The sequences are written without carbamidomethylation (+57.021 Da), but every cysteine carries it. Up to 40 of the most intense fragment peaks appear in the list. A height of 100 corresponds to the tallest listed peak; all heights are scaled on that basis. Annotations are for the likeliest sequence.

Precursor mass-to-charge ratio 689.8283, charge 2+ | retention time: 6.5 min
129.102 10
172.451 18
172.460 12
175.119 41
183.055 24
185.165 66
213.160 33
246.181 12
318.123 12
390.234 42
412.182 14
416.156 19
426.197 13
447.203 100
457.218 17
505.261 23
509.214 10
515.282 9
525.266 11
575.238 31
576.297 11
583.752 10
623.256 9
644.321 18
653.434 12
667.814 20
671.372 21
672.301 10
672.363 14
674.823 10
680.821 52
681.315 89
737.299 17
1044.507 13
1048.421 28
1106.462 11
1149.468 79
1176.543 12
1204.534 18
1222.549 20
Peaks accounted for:
- 175.119: y1 +R
- 509.214: y4 +SSC
- 623.256: y5 +N
- 737.299: y6 +N
- 447.203: y7++ +R
- 583.752: y10++ +TGD
- 213.160: b2 +LV
- 1044.507: b10
- 1204.534: b11 +C
- 318.123: y2-NH3
- 1048.421: y9-NH3
- 1149.468: y10-NH3
- 575.238: y10-NH3++
- 185.165: a2
- 1176.543: a11
- 680.821: precursor-H2O++
- 681.315: precursor-NH3++
Match: LVTGDRNNSSCR
Estimated probability: 99%
Monoisotopic mass: 1377.6419 Da
Matched intensity: 62%
Bonds covered: 7 of 11
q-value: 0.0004
Source protein: Gap junction alpha-1 protein (GJA1, P17302)
Location: 288-299
Organism: Homo sapiens
Neutral mass: 1377.642 Da

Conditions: Organism(s): Homo sapiens. The sample: material: right atrium biopsy; clinical group: mitral valve regurgitation; fraction: 6. Digestion enzyme: trypsin. How were the spectra acquired? On Q Exactive, using HCD.